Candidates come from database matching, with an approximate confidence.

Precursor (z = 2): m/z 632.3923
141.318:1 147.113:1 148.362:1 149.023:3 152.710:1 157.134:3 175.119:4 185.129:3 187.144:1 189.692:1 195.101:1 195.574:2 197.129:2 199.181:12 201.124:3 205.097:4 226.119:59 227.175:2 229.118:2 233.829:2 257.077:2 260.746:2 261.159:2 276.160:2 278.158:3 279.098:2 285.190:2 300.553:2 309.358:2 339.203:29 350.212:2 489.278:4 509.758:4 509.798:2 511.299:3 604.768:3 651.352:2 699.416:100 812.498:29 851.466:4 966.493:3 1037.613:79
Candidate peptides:
  LIPQIPISINR (firm)
Modifications: none | Molecular formula: C58H102N16O15 | Error: -0.8 ppm | Matched intensity: 83% | Bond coverage: 5 of 10 | Measured neutral mass: 1262.770 Da
Matched peaks: {"175.119": "y(1)", "199.181": "a(2)", "201.124": "internal IS", "226.119": "internal PQ", "227.175": "b(2)", "339.203": "internal IPQ", "350.212": "y(6) 2+", "489.278": "y(4)", "699.416": "y(6)", "812.498": "y(7)", "1037.613": "y(9)"}

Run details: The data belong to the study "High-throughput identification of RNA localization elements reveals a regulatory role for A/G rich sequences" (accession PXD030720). The sample comes from Mus musculus. Conditions of this sample: material: RNA pull-down eluate from differentiated neuronal cell lysate; extract: desthiobiotinylated RNA affinity purification. The peptides come from proteins digested with trypsin. Mass spectrometer: Q Exactive HF. Fragments with a clear isotope pattern were recalculated as singly charged ions.